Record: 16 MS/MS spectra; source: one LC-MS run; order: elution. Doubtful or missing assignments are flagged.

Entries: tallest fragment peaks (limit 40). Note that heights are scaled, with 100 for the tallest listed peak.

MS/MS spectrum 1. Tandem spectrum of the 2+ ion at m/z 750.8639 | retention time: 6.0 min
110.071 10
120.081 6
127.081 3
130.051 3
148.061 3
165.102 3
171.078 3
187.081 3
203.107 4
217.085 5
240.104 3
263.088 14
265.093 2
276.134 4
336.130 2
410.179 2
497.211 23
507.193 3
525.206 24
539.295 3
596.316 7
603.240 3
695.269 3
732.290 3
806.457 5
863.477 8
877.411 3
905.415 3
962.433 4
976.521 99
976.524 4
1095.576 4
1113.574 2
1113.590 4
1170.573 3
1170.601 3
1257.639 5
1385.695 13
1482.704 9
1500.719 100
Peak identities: 539.30 is y5+; 596.32 is y6+ +G; 806.46 is y8+ +PI; 863.48 is y9+ +G; 976.52 is y10+ +P[+15.9949]; 1113.57 is y11+ +H; 1170.60 is y12+ +G; 1257.64 is y13+ +S; 1385.70 is y15+ +GA; 525.21 is b6+; 695.27 is b8+ +P[+15.9949]G; 905.42 is b10+ +PI; 962.43 is b11+ +G; 507.19 is b6-H2O+; 497.21 is a6+; 1500.72 is prec+; 171.08 is int(P[+15.9949]G); 110.07 is H immonium
Match: DGASGHP[+15.9949]GPIGPP[+15.9949]GPR - leaning, 65%; anything else - doubtful, 35%

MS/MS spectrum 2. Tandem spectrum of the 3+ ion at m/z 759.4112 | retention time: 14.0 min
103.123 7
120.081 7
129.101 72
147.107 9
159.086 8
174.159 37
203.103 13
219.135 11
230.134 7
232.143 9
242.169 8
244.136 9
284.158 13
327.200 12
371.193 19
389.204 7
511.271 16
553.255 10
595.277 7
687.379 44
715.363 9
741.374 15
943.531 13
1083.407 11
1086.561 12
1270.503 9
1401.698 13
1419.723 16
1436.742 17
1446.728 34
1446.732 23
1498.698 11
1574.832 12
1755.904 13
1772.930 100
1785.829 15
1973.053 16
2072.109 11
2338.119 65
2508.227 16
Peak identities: 687.38 is y7+; 943.53 is y9+ +QK; 1446.73 is y13+; 1574.83 is y14+ +K; 1772.93 is y16+ +PT; 1973.05 is y18+ +SI; 2072.11 is y19+ +V; 203.10 is b2+ +TT; 389.20 is b4+ +VS; 715.36 is y13-NH3++; 1755.90 is y16-NH3+; 284.16 is b3-H2O+; 371.19 is b4-H2O+; 327.20 is int(PTK)
Match: TTVSIPTKPYQDQKPGTSGLR at M+2 - fairly confident, 90%
Backbone bonds with an ion: 8 of 20

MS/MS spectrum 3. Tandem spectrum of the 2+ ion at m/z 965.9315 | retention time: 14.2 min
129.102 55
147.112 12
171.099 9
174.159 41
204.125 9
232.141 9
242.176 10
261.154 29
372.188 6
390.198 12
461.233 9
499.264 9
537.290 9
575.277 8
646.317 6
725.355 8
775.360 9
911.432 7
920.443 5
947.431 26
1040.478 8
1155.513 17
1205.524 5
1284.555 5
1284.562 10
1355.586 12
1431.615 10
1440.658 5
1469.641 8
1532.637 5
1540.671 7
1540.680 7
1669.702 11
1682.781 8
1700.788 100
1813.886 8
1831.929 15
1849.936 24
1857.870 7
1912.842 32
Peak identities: 147.11 is y1+ +K; 261.15 is y3+ +GG; 390.20 is y4+ +E; 461.23 is y5+ +A; 575.28 is y6+ +N; 646.32 is y7+ +A; 775.36 is y8+ +E; 1205.52 is y11+ +WED; 1431.62 is y13+ +PE; 1700.79 is y15+ +IR; 499.26 is b4+; 725.36 is b6+ +PE; 911.43 is b7+ +W; 1040.48 is b8+ +E; 1155.51 is b9+ +D; 1284.56 is b10+ +E; 1355.59 is b11+ +A; 1469.64 is b12+ +N; 1540.67 is b13+ +A; 1669.70 is b14+ +E; 129.10 is y1-H2O+; 372.19 is y4-H2O+; 1682.78 is y15-H2O+
Match: NDIRPEWEDEANAEGGK at M+1 - confident, 99%
Backbone bonds with an ion: 12 of 16

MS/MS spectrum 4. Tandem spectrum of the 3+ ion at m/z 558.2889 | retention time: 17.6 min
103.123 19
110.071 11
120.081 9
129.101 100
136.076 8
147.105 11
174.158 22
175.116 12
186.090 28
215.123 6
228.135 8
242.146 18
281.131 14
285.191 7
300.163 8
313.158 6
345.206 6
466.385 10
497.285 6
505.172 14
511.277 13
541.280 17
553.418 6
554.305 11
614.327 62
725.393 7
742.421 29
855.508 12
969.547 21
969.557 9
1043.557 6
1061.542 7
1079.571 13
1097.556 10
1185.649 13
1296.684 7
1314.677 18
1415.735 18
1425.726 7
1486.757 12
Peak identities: 175.12 is y1+ +R; 614.33 is y5+; 742.42 is y6+ +K; 855.51 is y7+ +I; 969.55 is y8+ +N; 1185.65 is y10+ +CI; 1314.68 is y11+ +E; 1415.74 is y12+ +T; 1486.76 is y13+ +A; 186.09 is b2+ +AN; 725.39 is y6-NH3+; 1296.68 is y11-H2O+
Match: ANATECINIKPQVDR at M+1 - confident, 99%
Backbone bonds with an ion: 9 of 14

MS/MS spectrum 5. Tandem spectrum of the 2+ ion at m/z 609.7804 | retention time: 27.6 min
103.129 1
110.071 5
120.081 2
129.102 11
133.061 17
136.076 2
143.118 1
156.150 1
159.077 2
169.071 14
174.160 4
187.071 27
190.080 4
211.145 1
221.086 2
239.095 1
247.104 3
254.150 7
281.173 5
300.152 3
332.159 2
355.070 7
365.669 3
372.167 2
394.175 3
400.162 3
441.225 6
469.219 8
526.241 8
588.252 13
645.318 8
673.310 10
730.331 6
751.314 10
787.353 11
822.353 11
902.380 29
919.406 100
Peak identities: 133.06 is y1+ +N; 190.08 is y2+ +G; 247.10 is y3+ +G; 394.18 is y4+ +F; 588.25 is y6+ +HG; 751.31 is y7+ +Y; 822.35 is y8+ +A; 919.41 is y9+ +P; 187.07 is b2+ +EG; 300.15 is b3+ +I; 902.38 is y9-NH3+; 159.08 is a2+; 211.15 is int(IP); 332.16 is int(PAY); 372.17 is int(AYH); 469.22 is int(PAYH); 526.24 is int(PAYHG); 673.31 is int(PAYHGF); 110.07 is H immonium; 120.08 is F immonium; 136.08 is Y immonium
Match: EGIPAYHGFGGN - confident, 99%
Backbone bonds with an ion: 9 of 11

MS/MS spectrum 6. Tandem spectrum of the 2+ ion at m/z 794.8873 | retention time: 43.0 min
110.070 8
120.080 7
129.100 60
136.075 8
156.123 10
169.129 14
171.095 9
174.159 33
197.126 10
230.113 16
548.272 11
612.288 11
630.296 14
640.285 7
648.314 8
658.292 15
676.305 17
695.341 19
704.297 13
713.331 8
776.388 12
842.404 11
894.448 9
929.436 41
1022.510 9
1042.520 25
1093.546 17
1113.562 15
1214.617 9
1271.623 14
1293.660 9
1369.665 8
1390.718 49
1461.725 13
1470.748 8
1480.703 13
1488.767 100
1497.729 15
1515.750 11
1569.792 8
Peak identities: 548.27 is y5+; 695.34 is y6+ +F; 842.40 is y7+ +F; 929.44 is y8+ +S; 1042.52 is y9+ +I; 1113.56 is y10+ +A; 1214.62 is y11+ +T; 1271.62 is y12+ +G; 1022.51 is b11-H2O+; 230.11 is int(GTA); 120.08 is F immonium
Match: AGSTGTAISFFTEGNK at M+1 - confident, 99%
Backbone bonds with an ion: 8 of 15

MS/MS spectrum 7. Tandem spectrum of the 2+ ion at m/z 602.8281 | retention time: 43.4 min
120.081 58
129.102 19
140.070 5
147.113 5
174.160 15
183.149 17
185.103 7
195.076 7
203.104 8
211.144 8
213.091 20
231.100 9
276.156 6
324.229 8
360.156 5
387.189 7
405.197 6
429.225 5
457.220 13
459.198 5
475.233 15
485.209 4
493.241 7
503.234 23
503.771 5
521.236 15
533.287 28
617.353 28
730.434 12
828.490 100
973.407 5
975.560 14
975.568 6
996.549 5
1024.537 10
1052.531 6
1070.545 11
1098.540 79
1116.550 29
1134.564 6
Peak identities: none
Match: not identified

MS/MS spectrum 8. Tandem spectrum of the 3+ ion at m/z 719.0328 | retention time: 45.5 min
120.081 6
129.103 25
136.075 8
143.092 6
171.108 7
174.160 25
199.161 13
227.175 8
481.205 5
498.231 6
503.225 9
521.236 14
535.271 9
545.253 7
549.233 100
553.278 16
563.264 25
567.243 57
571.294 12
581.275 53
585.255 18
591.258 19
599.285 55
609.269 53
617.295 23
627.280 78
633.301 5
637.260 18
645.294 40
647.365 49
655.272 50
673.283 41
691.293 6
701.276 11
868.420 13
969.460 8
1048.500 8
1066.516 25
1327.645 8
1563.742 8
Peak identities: 868.42 is y8+; 969.46 is y9+ +T; 1066.52 is y10+ +P; 1563.74 is y15+; 227.18 is b2+ +LL; 1048.50 is y10-H2O+; 120.08 is F immonium; 136.08 is Y immonium
Match: LLYTVPTGQNPTGSSLSFDR at M+2 - leaning, 70%; LLYTVPTGQN[+0.9840]PTGSSLSFDR at M+1 - doubtful, 5%; anything else - doubtful, 25%
Deamidation and a 13C precursor both add about 1 Da.

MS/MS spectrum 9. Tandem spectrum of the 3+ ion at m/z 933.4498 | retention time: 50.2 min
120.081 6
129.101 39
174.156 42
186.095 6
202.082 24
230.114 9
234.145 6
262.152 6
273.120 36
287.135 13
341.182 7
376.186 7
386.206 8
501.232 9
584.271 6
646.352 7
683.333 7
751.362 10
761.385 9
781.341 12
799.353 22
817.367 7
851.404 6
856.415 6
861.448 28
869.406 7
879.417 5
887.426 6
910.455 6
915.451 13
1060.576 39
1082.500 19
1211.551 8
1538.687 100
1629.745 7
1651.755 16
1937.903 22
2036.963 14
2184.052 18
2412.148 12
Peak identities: 234.15 is y2+ +SK; 856.42 is y7+; 1082.50 is y9+ +PE; 1211.55 is y10+ +E; 1538.69 is y13+ +PTE; 1651.76 is y14+ +I; 1937.90 is y17+ +TGQ; 2036.96 is y18+ +V; 2184.05 is y19+ +F; 2412.15 is y21+ +DL; 202.08 is b2+ +SN; 273.12 is b3+ +A; 386.21 is b4+ +I; 501.23 is b5+ +D; 761.39 is b7+ +LF; 129.10 is y1-H2O+; 287.14 is int(TGQ); 376.19 is int(DLF); 120.08 is F immonium
Match: SNAIDLFVTGQIPTEEPEKSDYESK at M+1 - confident, 99%
Backbone bonds with an ion: 13 of 24

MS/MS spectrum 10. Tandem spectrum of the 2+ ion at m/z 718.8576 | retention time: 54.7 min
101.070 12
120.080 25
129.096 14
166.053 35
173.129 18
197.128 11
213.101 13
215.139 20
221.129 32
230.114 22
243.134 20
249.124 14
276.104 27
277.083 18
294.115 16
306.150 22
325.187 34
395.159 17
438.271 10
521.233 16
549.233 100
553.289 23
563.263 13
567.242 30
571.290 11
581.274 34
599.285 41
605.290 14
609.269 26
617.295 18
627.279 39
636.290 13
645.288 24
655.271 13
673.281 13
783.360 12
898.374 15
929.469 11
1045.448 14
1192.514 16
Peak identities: 166.05 is y1+ +M[+15.9949]; 294.12 is y2+ +Q; 395.16 is y3+ +T; 636.29 is y5+ +QI; 249.12 is b2+ +TF; 306.15 is b3+ +G; 605.29 is b6+ +ALD; 929.47 is b9+ +PVQ; 230.11 is y2-CH4SO+; 277.08 is y2-NH3+; 221.13 is a2+; 325.19 is int(PVQ); 438.27 is int(PVQI); 101.07 is Q immonium; 120.08 is F immonium
Match: TFGALDPVQITQM[+15.9949] - confident, 99%
Backbone bonds with an ion: 8 of 12

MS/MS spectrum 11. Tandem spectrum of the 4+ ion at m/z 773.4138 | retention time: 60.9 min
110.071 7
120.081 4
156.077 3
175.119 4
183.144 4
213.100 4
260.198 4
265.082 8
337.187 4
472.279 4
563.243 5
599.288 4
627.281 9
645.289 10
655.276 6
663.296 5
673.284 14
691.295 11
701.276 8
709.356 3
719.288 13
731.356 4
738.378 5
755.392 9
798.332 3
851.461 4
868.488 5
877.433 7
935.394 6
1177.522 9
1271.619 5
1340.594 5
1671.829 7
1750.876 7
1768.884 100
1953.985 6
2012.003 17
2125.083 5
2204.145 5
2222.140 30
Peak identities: 175.12 is y1+ +R; 1671.83 is y15+; 1768.88 is y16+ +P; 2012.00 is y19+ +GSV; 2125.08 is y20+ +L; 2222.14 is y21+ +P; 868.49 is b9+; 1750.88 is y16-H2O+; 2204.15 is y21-H2O+; 738.38 is b8-NH3+; 851.46 is b9-NH3+
Match: ASLNVGNVLPLGSVPEGTIISNVEERPGDR at M+1 - fairly confident, 90%
Backbone bonds with an ion: 6 of 29

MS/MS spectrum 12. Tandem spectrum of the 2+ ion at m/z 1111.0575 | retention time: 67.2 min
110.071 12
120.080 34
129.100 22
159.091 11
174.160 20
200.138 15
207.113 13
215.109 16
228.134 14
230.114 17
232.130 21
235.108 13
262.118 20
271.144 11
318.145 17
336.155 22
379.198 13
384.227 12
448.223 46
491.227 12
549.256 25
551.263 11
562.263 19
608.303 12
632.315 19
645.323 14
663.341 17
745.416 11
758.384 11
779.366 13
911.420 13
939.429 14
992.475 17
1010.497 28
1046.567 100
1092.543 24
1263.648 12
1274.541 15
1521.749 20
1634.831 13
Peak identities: 632.32 is y5+; 745.42 is y6+ +L; 1263.65 is y10+; 1521.75 is y12+ +EE; 1634.83 is y13+ +I; 228.13 is b2+ +QV; 200.14 is a2+; 159.09 is W immonium
Match: QVATWIEENYQLLDEQIK at M+1 - leaning, 75%; Q[+0.9840]VATWIEENYQLLDEQIK - doubtful, 5%; anything else - doubtful, 20%
Deamidation and a 13C precursor both add about 1 Da.

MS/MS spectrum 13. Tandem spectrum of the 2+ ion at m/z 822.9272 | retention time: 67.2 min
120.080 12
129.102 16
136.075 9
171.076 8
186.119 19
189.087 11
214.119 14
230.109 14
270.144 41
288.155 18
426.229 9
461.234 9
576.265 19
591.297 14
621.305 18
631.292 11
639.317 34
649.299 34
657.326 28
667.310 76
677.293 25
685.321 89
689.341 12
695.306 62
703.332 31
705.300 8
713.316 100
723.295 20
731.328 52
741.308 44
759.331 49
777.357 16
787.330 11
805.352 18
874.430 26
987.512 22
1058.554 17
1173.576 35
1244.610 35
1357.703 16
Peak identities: 461.23 is y4+; 576.27 is y5+ +N[+0.9840]; 689.34 is y6+ +I; 874.43 is y8+ +NA; 987.51 is y9+ +L; 1058.55 is y10+ +A; 1173.58 is y11+ +D; 1244.61 is y12+ +A; 1357.70 is y13+ +L; 189.09 is b2+ +TS; 288.16 is b3+ +V; 129.10 is y1-H2O+; 171.08 is b2-H2O+; 270.14 is b3-H2O+
Match: TSVLADALNAIN[+0.9840]NAEK - fairly confident, 95%; TSVLADALNAINN[+0.9840]AEK - doubtful, 5%
The doubt is over which residue is modified.
Backbone bonds with an ion: 10 of 15

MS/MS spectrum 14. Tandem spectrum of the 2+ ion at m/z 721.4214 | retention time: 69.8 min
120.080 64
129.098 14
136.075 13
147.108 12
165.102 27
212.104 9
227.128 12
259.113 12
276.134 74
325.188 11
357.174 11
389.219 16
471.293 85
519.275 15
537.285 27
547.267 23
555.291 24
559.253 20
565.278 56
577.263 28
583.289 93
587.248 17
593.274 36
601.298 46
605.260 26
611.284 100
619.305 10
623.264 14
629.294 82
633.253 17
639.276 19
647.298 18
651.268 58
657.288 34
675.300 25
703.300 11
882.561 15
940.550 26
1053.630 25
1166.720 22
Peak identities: 471.29 is y4+; 940.55 is y8+; 1053.63 is y9+ +I; 1166.72 is y10+ +I; 276.13 is b2+ +FQ; 389.22 is b3+ +I; 325.19 is int(LPN); 357.17 is int(IDQ); 120.08 is F immonium
Match: FQIIDQLLPNLK - leaning, 70%; anything else - doubtful, 30%

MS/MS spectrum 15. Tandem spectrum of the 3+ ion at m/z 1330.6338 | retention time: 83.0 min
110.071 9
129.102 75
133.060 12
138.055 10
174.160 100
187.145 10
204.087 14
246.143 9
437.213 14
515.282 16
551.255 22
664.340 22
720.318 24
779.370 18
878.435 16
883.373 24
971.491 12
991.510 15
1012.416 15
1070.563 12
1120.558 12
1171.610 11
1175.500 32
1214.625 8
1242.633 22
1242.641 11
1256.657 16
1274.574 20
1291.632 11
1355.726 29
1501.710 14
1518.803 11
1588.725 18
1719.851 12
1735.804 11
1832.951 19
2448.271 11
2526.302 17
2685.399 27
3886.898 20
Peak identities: 720.32 is y6+; 883.37 is y7+ +Y; 1012.42 is y8+ +E; 1175.50 is y9+ +Y; 1274.57 is y10+ +V; 1501.71 is y13+ +GGL; 1588.73 is y14+ +S; 1735.80 is y15+ +F; 971.49 is b9+; 1070.56 is b10+ +V; 1171.61 is b11+ +T; 1242.64 is b12+ +A; 1355.73 is b13+ +I; 1518.80 is b14+ +Y; 129.10 is y1-H2O+
Match: VPGSRPFTEVTAIYSDLM[+15.9949]SSVFSGGLVYEYSQEDNK at M+1 - fairly confident, 90%
Backbone bonds with an ion: 14 of 35

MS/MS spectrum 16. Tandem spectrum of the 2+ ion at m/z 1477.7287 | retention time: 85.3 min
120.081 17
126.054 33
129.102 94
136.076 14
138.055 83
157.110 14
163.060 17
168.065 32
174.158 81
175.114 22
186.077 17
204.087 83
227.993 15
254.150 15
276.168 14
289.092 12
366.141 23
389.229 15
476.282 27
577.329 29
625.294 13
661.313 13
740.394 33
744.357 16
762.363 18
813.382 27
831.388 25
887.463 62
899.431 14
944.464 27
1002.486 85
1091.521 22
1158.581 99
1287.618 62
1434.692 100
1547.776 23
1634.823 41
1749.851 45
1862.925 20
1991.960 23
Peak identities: 276.17 is y2+ +TR; 476.28 is y4+ +SI; 577.33 is y5+ +T; 740.39 is y6+ +Y; 887.46 is y7+ +F; 1002.49 is y8+ +D; 1158.58 is y10+ +GV; 1287.62 is y11+ +E; 1434.69 is y12+ +F; 1547.78 is y13+ +L; 1634.82 is y14+ +S; 1749.85 is y15+ +D; 1862.93 is y16+ +I; 1991.96 is y17+ +E; 661.31 is b7+; 762.36 is b8+ +T; 1091.52 is b11+ +SIE; 157.11 is y1-H2O+; 254.15 is b3-H2O+; 744.36 is b8-H2O+; 831.39 is b9-H2O+; 944.46 is b10-H2O+; 120.08 is F immonium; 136.08 is Y immonium
Match: ALSSSSQTSIEIDSLFEGVDFYTSITR at M+1 - confident, 99%
Backbone bonds with an ion: 16 of 26

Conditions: Protease: trypsin.